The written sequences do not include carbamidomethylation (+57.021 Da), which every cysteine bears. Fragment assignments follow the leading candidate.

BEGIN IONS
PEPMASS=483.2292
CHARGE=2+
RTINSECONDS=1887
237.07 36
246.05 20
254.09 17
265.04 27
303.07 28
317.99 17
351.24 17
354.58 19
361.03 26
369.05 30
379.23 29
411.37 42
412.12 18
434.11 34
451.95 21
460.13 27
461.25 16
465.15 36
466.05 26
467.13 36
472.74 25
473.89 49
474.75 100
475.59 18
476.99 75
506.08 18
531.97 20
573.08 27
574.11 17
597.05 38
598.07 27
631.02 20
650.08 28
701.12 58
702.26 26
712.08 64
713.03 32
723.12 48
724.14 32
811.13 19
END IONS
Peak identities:
y2 246.05
y3 303.07
y4 434.11
y5 597.05
y6 712.08
y7 811.13
b3 254.09
b4 369.05
prec-H2O++ 473.89
y6 isotope 713.03
Peptide: GPVDYMGAR (0.99)
Theoretical neutral mass: 964.4437 Da
Share of listed intensity explained: 26%
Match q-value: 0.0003
Stretches of unproven order: G1-P2, A8-R9

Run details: The protein sample was treated with trypsin for digestion. Peptides were fragmented with CID. Fragments were measured at unit resolution, so match them within 0.5 m/z.